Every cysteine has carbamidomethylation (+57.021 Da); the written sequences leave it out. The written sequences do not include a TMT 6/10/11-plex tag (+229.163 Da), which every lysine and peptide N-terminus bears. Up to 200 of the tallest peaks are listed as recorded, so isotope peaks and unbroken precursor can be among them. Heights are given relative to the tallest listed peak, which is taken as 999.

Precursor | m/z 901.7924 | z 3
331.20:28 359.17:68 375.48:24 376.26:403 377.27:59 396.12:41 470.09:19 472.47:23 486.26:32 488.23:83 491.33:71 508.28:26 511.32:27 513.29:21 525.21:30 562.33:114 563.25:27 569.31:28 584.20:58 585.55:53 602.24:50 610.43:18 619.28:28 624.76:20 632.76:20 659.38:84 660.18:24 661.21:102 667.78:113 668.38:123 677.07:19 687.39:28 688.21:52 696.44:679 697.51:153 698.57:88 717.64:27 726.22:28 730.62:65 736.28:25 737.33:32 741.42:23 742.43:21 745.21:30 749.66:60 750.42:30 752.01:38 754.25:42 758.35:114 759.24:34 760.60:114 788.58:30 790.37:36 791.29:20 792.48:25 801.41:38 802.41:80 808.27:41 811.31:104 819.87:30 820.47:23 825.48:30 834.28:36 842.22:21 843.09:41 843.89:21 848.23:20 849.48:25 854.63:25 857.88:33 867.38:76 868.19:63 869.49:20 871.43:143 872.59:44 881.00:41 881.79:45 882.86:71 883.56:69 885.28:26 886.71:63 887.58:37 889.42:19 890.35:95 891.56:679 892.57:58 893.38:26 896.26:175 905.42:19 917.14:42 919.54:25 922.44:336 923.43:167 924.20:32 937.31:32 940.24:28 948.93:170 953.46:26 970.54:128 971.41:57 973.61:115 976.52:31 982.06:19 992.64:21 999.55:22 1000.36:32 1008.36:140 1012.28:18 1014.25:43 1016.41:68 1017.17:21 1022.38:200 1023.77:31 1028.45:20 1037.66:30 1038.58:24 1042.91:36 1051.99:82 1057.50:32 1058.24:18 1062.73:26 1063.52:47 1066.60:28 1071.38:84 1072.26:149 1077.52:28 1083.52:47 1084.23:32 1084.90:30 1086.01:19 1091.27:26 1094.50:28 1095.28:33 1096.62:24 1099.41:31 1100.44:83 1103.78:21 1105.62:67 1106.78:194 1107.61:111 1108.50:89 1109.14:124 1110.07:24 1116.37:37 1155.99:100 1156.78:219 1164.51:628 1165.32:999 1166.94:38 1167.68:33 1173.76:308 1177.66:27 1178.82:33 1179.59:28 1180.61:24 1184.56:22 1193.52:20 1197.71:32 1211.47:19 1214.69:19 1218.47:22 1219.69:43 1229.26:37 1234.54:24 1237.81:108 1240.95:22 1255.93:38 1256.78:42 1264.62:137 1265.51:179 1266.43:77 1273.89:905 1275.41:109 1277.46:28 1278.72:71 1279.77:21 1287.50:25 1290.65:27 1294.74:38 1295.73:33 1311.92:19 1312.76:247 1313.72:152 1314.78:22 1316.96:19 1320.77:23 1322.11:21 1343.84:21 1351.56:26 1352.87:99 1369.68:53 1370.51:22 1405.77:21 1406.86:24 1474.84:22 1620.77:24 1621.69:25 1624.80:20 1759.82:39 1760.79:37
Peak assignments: 376.26 is y1 | 491.33 is y2 | 562.33 is y3 | 922.44 is y6 | 696.44 is y10^2 | 1620.77 is y12 | 811.31 is y12^2 | 973.61 is y15^2 | 1051.99 is y17^2 | 359.17 is b1 | 488.23 is b2 | 602.24 is b3 | 659.38 is b4 | 758.35 is b5 | 871.43 is b6 | 970.54 is b7 | 1083.52 is b8 | 1197.71 is b9 | 1312.76 is b10 | 891.56 is b14^2 | 948.93 is b15^2 | 1071.38 is b17^2 | 1164.51 is b19^2 | 1066.60 is b8-NH3 | 1155.99 is b19-H2O^2 or b19-NH3^2 | 377.27 is y1 M+1 | 563.25 is y3 M+1 | 660.18 is b4 M+1 | 759.24 is b5 M+1 | 872.59 is b6 M+1 | 923.43 is y6 M+1 | 971.41 is b7 M+1 | 1313.72 is b10 M+1 | 1621.69 is y12 M+1
Candidate sequences:
1. EENGVLVLNDANFDNFVADK plus a sodium ion in place of a proton (+21.982 Da), site not determined (prob. 0.90)
Protein match: Protein disulfide-isomerase A4 (PDIA4, P13667) | Organism: Homo sapiens | Precursor neutral mass: 2702.355 Da

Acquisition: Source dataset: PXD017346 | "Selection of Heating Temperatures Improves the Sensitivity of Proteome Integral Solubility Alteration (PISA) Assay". The sample material stems from Homo sapiens. Recorded for this sample: material: cell line lysate. Peptides were produced with trypsin as the protease. Spectra from Orbitrap Fusion, fragmentation method CID. MS2 resolution: low (0.5 m/z tolerance).